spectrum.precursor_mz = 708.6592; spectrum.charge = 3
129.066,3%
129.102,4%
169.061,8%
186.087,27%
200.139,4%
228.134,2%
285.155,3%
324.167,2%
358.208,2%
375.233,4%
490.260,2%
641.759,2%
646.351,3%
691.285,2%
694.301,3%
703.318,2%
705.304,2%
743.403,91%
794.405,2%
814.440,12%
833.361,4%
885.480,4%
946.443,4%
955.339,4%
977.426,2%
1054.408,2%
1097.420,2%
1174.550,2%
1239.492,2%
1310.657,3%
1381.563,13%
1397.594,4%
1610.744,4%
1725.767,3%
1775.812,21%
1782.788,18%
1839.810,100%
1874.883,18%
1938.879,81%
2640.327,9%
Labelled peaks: 375.23 -> y3 +LSR; 490.26 -> y4 +D; 646.35 -> y6 +GV; 743.40 -> y7 +P; 814.44 -> y8 +A; 885.48 -> y9 +A; 1610.74 -> y15; 1725.77 -> y16 +D; 1782.79 -> y17 +G; 1839.81 -> y18 +G; 1938.88 -> y19 +V; 186.09 -> b2 +GQ; 285.16 -> b3 +V; 977.43 -> b10; 1239.49 -> b12 +M(ox)D; 1381.56 -> b14 +AA; 358.21 -> y3-17; 1775.81 -> y18-64; 1874.88 -> y19-64; 169.06 -> b2-17; 324.17 -> b4-18; 200.14 -> int(QV-28); 228.13 -> int(QV)
Candidate: GQVGGDVNVEM(ox)DAAPGVDLSR + a sodium ion in place of a proton (+21.982 Da) (site open)
How sure: 90%

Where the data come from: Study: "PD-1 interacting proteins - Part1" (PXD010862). The sample is from Mus musculus. Experimental condition: material: CD4+ effector T cells; extract: Strep-Tactin affinity purification of PD-1 complexes. Peptides were generated by digestion with trypsin. The spectra were recorded on Orbitrap Fusion Lumos. The peak lists were processed by MaxQuant, which moves fragments of known charge to their 1+ m/z.